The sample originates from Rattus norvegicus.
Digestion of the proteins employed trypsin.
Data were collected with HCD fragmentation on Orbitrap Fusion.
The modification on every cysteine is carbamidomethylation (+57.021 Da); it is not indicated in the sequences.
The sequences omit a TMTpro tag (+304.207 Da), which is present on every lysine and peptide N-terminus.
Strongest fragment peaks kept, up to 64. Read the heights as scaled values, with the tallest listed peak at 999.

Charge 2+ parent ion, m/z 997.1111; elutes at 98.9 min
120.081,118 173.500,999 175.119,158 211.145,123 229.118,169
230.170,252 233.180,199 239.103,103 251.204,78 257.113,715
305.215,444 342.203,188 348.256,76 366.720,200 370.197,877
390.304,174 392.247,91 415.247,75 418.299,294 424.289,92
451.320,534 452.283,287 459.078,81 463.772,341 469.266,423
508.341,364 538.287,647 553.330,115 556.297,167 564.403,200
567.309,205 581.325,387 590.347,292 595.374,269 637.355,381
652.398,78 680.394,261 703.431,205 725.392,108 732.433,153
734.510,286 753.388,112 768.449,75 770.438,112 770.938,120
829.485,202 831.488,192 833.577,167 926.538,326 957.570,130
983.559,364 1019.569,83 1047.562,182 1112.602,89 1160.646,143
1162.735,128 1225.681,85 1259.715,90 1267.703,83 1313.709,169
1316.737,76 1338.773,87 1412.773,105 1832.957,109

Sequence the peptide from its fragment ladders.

Precursor (2+) at m/z 997.1111: neutral mass 1992.208 Da.

y ladder, read from the C-terminal end, beginning with water plus a proton (19.018):
y1 451.320: +432.302 = K(+304.21)
y2 564.403: +113.083 = L/I
y4 734.510: +170.107 = a gap (could be A + V, or G + L/I, in either order)
y5 833.577: +99.067 = V
y? 1162.735: +329.158 = residues left unassigned
What is left from the last y ion to MH+: 830.48 = residues left unassigned

b series read N-terminus first; origin at a proton (1.007):
b1 418.299: +417.292 = L/I with the terminal +304.21
b3 590.347: +172.048 = a gap (could be D + G, in either order)
b4 703.431: +113.084 = L/I
b5 831.488: +128.057 = Q
b7 1047.562: +216.074 = a gap (could be D + T, or E + S, in either order)
b8 1160.646: +113.084 = L/I
b9 1259.715: +99.069 = V
b10 1316.737: +57.022 = G
Last b ion to whole peptide (MH+, less water): 658.47 = residues left unassigned

Across the two ladders, b 1316.737 to the complement of y 564.403: 113.08 = L/I

So far the sequence reads L(172.048 Da)LQ(216.074 Da)LVGLLK, with masses in place of the unread parts. L is written for L/I.

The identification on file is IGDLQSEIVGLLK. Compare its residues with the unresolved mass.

Gap 172.048 -> GD (172.048)
Gap 216.074 -> SE (216.075)
The peptide's calculated mass is 1992.212 Da.

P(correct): 99%
Fragment ions:
y1	451.320
intact tag	305.215
b1	418.299
b3	590.347
y4	734.510
b4	703.431
y2	564.403
b5	831.488
internal EIV	342.203
b7	1047.562
a1	390.304
y5	833.577
b8	1160.646
y8	1162.735
b9	1259.715
a7	1019.569
b10	1316.737